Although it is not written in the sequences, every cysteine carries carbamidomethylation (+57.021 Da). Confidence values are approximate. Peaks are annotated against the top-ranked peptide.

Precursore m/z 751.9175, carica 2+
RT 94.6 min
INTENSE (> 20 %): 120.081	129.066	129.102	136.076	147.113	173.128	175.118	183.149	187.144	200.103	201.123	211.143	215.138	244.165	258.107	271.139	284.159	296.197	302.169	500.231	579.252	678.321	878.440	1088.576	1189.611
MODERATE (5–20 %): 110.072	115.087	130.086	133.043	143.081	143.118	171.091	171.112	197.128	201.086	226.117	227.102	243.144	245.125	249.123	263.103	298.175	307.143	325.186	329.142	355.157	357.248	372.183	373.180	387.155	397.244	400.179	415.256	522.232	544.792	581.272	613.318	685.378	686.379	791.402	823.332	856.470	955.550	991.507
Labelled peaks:
  147.11 y1 +K
  307.14 y2 +C
  522.23 y5 +GSA
  579.25 y6 +G
  678.32 y7 +V
  791.40 y8 +L
  878.44 y9 +S
  991.51 y10 +I
  1088.58 y11 +P
  544.79 y11^2+
  1189.61 y12 +T
  201.12 b2 +IS
  415.26 b4 +IT
  129.10 y1-H2O
  130.09 y1-NH3
  686.38 y14-H2O^2+
  296.20 b3-H2O
  397.24 b4-H2O
  173.13 a2
  284.16 internal SIT-H2O
  298.18 internal PIS
  302.17 internal SIT
  133.04 C(cam) immonium
Peptide: ISITPISLVGGSACK
ID confidence: 99%
Other possibilities: n/a
Modifications: only the fixed ones | Precursor error: +2.0 ppm | Share of listed intensity explained: 43% | Cleavages seen: 11 of 14 | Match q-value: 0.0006 | Neutral mass: 1501.820 Da | Stretches of unproven order: I1-S2, G11-A13
Looks chimeric with: AAGAEFVGAEELIPK/2 at m/z 751.40, with b2 143.08, b3 200.10, y2 244.17, b4 271.14, y3 357.25, b5 400.18, y8 856.47, y9 955.55

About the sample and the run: Multi-omics study (metagenomics, metatranscriptomics, metabolomics and metaproteomics) of fecal microbiomes from people with Parkinson's disease, people with idiopathic REM sleep behaviour disorder (a prodrome of Parkinson's disease) and healthy controls. These runs are label-free metaproteomics of stool samples, aimed at functional differences of the gut microbiome between the groups. Conditions of this sample: organism: human gut metagenome; material: feces. Proteolysis: trypsin. Data were collected on Q Exactive HF.